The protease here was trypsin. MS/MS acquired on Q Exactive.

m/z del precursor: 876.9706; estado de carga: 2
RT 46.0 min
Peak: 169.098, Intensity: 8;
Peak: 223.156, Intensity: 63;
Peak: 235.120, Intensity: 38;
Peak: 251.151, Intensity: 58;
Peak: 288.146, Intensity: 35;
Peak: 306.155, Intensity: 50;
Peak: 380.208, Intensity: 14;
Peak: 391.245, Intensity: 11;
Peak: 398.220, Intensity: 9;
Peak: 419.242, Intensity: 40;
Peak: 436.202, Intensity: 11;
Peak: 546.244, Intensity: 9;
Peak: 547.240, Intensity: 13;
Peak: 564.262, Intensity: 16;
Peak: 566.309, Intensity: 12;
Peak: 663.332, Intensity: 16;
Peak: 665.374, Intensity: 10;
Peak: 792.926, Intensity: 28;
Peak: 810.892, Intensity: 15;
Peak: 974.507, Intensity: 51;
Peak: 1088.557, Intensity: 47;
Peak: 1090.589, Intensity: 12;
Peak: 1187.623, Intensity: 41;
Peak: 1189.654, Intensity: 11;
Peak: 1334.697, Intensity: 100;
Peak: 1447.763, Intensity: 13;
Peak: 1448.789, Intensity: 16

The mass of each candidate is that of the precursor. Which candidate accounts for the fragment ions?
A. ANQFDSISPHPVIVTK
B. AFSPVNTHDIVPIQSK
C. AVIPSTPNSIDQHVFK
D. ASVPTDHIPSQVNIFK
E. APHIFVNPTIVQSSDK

E, sequence APHIFVNPTIVQSSDK.

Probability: 99%
Fragment matches:
169.098 → b2
223.156 → HI-CO internal
235.120 → PH internal
251.151 → HI internal
288.146 → b3-H2O
306.155 → b3
391.245 → a4
398.220 → HIF internal
419.242 → b4
436.202 → y4
546.244 → y5-H2O
547.240 → y5-NH3
564.262 → y5
566.309 → b5
663.332 → y6
665.374 → b6
792.926 → y14++
974.507 → y9
1088.557 → y10
1090.589 → b10
1187.623 → y11
1189.654 → b11
1334.697 → y12
1447.763 → y13